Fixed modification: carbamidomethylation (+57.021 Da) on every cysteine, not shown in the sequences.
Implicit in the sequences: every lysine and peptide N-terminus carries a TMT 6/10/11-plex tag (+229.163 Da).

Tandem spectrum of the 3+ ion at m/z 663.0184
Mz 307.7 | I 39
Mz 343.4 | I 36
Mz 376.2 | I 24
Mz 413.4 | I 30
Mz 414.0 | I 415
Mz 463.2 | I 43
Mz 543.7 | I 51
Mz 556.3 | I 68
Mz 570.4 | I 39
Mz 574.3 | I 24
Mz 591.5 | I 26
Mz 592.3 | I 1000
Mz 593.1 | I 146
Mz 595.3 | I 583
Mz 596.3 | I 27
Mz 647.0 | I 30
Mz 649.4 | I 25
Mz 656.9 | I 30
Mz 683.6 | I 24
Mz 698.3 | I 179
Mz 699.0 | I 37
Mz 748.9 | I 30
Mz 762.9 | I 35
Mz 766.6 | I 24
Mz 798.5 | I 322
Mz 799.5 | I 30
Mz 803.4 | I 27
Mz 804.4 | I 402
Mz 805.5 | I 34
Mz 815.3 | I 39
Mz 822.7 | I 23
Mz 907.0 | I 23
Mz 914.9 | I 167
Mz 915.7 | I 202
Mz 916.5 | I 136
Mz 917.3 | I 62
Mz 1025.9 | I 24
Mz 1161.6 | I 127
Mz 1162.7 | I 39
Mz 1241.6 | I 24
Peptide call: LINIDFTDPDESK + a sodium ion in place of a proton (+21.982 Da) (site open) (90%)
Protein match: Prolyl endopeptidase (Prep, Q9QUR6)
Labelled peaks:
- y3, 592.3
- y8^2, 595.3
- y5, 804.4
- b5, 798.5
- b10^2, 698.3
- y2, 463.2
- b3, 570.4
- b11^2, 762.9
- y5 iso1, 805.5
- b5 iso1, 799.5
- y1, 376.2
- b4, 683.6
- y11^2, 766.6
- y3-H2O, 574.3

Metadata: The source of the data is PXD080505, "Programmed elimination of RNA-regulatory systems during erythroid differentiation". The study covers Homo sapiens and Mus musculus. Sample details: material: sorted blood reticulocytes; method: TMT multiplexed, SPS-MS3 with FAIMS; fraction: BPRP fraction 07. Enzymatic digestion was performed using trypsin. Fragmentation = CID. Fragment tolerance: 0.5 m/z.